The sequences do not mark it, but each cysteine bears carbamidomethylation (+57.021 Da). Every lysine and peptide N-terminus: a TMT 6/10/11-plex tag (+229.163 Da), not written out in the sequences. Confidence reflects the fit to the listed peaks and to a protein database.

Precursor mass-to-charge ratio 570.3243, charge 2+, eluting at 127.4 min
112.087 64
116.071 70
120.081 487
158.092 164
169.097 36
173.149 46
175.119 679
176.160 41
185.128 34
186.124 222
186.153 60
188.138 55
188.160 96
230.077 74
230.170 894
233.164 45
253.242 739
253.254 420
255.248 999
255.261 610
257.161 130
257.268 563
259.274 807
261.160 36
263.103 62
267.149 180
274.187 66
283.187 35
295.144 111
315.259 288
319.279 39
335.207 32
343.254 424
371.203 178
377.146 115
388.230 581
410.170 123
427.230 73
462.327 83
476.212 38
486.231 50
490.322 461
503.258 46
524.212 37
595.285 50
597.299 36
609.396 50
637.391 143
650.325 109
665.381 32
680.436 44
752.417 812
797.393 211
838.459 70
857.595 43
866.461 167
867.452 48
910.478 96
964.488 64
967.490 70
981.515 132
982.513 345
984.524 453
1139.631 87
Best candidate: LFFDNVR 0.99
Modified residues: only the fixed ones; Chemical formula: C51[13C]4H83N12[15N]O13; Theoretical neutral mass: 1138.6338 Da; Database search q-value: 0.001; Protein's organism: Mytilus galloprovincialis
Ion assignments: 112.09 is Imm-R-NH3; 120.08 is Imm-F; 158.09 is y1-NH3; 175.12 is y1; 230.17 is intact tag; 257.16 is y2-NH3; 274.19 is y2; 315.26 is a1; 343.25 is b1; 371.20 is y3-NH3; 377.15 is internal FDN; 388.23 is y3; 410.17 is internal FFD; 462.33 is a2; 476.21 is internal FDNV; 486.23 is y4-NH3; 490.32 is b2; 503.26 is y4; 524.21 is internal FFDN; 609.40 is a3; 637.39 is b3; 650.33 is y5; 752.42 is b4; 797.39 is y6; 866.46 is b5

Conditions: The sample is from Mytilus galloprovincialis. Experimental condition: material: oocytes; multiplexed conditions: seawater control, DMSO 1.5 M, ethylene glycol 1.5 M, each cryoprotectant with flash freezing or monitored slow freezing; fraction: 7. Enzyme: trypsin. Instrument used: LTQ Orbitrap Elite.